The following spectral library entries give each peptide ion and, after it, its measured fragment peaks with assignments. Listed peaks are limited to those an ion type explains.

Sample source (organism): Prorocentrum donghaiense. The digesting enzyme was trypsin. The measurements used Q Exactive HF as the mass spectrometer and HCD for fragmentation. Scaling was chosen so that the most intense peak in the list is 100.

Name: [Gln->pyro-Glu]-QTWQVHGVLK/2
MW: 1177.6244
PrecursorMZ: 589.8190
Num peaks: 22
101.071 27 immonium Q
110.071 16 immonium H
129.102 68 y1-18
130.086 49 y1-17
147.112 71 y1
159.091 100 immonium W
228.134 12 internal QV
260.196 24 y2
294.155 23 internal VHG
315.144 20 internal WQ
381.155 17 b3-18
393.223 12 internal VHGV
399.165 16 b3
407.239 15 internal HGVL
416.192 13 internal TWQ
416.286 35 y4
527.224 20 b4
553.345 45 y5
652.413 31 y6
780.469 12 y7
820.369 14 b7
919.441 19 b8
P(correct): 99%

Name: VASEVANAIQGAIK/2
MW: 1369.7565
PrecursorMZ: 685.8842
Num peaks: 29
129.102 36 y1-18
130.086 23 y1-17
143.118 84 a2
147.112 39 y1
157.133 8 internal AI-28
159.075 11 internal AS
171.112 97 b2
185.128 38 internal AI
189.086 23 internal SE-28
217.082 76 internal SE
240.134 23 b3-18
257.124 19 internal ANA
258.144 22 b3
260.197 20 y2
270.108 20 internal ASE-18
288.120 23 internal ASE
316.150 30 internal SEV
369.177 29 b4-18
370.209 12 internal ANAI
387.187 50 b4
388.254 45 y4
499.289 10 y5-17
516.313 43 y5
629.397 37 y6
700.427 34 y7
814.474 54 y8
885.514 100 y9
984.581 41 y10
1200.647 20 y12
P(correct): 99%